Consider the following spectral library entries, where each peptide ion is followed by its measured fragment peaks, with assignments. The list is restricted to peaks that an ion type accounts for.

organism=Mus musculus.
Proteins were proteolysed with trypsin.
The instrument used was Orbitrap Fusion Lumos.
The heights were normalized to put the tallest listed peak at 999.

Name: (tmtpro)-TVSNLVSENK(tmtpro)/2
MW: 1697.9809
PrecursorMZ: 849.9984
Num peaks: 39
305.214 422 tag ion
315.166 39 internal SNL
378.267 103 a1
406.262 695 b1
414.234 66 internal VSNL
451.319 414 y1
477.335 110 a2
487.320 100 b2-H2O
505.330 458 b2
548.336 39 y2-NH3
564.366 52 a3
565.362 472 y2
574.351 35 b3-H2O
592.362 261 b3
676.394 53 y3-H2O
678.410 88 a4
688.394 94 b4-H2O
694.405 263 y3
706.404 756 b4
763.429 61 y4-H2O
781.436 999 y4
801.477 36 b5-H2O
840.992 91 precursor-H2O^2
862.492 28 y5-H2O
880.504 398 y5
890.563 81 a6
900.546 29 b6-H2O
918.557 764 b6
987.576 50 b7-H2O
993.589 151 y6
1005.588 197 b7
1090.600 29 y7-NH3
1106.635 36 a8
1107.630 118 y7
1116.618 85 b8-H2O
1134.629 163 b8
1194.663 225 y8
1248.674 136 b9
1293.730 125 y9
Confidence: 99%

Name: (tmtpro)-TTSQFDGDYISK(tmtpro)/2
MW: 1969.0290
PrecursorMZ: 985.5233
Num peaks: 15
305.214 662 tag ion
378.267 278 a1
406.262 559 b1
451.320 999 y1
507.308 407 b2
538.352 986 y2
594.340 407 b3
651.438 256 y3
722.403 301 b4
814.497 437 y4
869.473 234 b5
976.519 217 precursor-H2O^2
1101.575 291 y7
1156.545 796 b8
1319.602 267 b9
Confidence: 99%

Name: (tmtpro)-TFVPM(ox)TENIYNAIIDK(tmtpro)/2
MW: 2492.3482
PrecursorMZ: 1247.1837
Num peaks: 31
245.095 53 internal PM(ox)
305.214 197 tag ion
345.138 23 internal TEN
349.149 32 internal YNA
378.267 50 a1
406.261 380 b1
451.319 467 y1
462.234 25 internal IYNA
475.184 43 internal PM(ox)TE
525.335 190 a2
535.319 120 b2-H2O
553.329 765 b2
566.345 262 y2
589.227 52 internal PM(ox)TEN
624.403 378 a3
652.398 999 b3
679.429 320 y3
702.310 48 internal PM(ox)TENI
749.451 23 b4
792.514 135 y4
863.550 133 y5
977.594 135 y6
1062.572 34 b7-CH4SO
1140.654 137 y7
1176.617 46 b8-CH4SO
1240.618 49 b8
1289.705 51 b9-CH4SO
1353.701 38 b9
1367.778 28 y9
1496.824 46 y10
1777.951 59 y13-CH4SO
Confidence: 99%

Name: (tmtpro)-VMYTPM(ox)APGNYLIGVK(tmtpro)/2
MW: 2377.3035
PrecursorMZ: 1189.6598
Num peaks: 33
245.095 95 internal PM(ox)
269.124 78 internal PGN
305.214 327 tag ion
316.132 78 internal PM(ox)A
376.287 372 a1
404.283 865 b1
432.189 104 internal PGNY
451.320 540 y1
507.326 59 a2
535.323 576 b2
545.271 139 internal PGNYL
550.388 163 y2
607.410 999 y3
658.360 84 internal PGNYLI
670.392 213 a3
698.386 529 b3
720.493 377 y4
771.438 160 a4
781.423 100 b4-H2O
799.434 908 b4
833.576 168 y5
979.523 190 b6-CH4SO
996.643 61 y6
1043.521 105 b6
1050.561 231 b7-CH4SO
1086.563 80 a7
1114.560 155 b7
1157.658 95 precursor-CH4SO^2
1264.754 451 y9
1335.793 124 y10
1481.735 52 b11-CH4SO
1515.880 237 y12-CH4SO
1594.825 57 b12-CH4SO
Confidence: 99%

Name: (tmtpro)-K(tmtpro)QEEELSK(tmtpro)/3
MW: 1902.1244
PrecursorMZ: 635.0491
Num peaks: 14
305.214 483 tag ion
433.292 82 b2^2
451.320 999 y1
538.352 407 y2
651.436 196 y3
737.518 180 b1
780.479 182 y4
909.523 93 y5
994.619 157 b3
1038.573 94 y6
1123.662 180 b4
1166.622 122 y7
1252.705 313 b5
1365.787 179 b6
Confidence: 99%